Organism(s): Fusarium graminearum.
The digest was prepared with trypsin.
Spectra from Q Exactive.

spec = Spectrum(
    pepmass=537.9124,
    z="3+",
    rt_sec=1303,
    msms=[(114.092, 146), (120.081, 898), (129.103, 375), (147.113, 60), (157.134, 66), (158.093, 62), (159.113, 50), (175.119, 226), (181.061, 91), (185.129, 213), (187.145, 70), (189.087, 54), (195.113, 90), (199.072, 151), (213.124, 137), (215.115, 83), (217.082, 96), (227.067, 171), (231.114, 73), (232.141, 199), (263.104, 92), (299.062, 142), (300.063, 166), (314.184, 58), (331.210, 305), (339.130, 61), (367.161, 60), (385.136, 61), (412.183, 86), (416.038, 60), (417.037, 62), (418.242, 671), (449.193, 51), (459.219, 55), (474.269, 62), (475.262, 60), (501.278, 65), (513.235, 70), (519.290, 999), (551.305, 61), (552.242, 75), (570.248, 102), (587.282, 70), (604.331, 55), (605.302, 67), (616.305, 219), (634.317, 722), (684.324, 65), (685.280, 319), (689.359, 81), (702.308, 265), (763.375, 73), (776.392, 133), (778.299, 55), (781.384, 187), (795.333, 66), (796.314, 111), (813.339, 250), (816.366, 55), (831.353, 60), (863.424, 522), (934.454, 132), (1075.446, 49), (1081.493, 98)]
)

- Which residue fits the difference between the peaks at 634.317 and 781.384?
  The residue matching the gap of 147.067 is phenylalanine (F), residue mass 147.068.

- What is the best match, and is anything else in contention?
  1. EDGTKGDQFDTSVGR	0.99

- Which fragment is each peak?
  [(120.08, "immonium F"), (158.09, "y1-NH3"), (175.12, "y1"), (189.09, "internal TS"), (215.12, "y2-NH3"), (217.08, "a2"), (227.07, "b2-H2O"), (232.14, "y2"), (263.10, "internal FD"), (314.18, "y3-NH3"), (331.21, "y3"), (385.14, "b4-H2O"), (418.24, "y4"), (501.28, "y5-H2O"), (513.24, "b5-H2O"), (519.29, "y5"), (570.25, "b6-H2O"), (605.30, "y11²⁺"), (616.31, "y6-H2O"), (634.32, "y6"), (685.28, "b7-H2O"), (763.38, "y7-H2O"), (781.38, "y7"), (813.34, "b8-H2O"), (831.35, "b8"), (1075.45, "b10-H2O"), (1081.49, "y10")]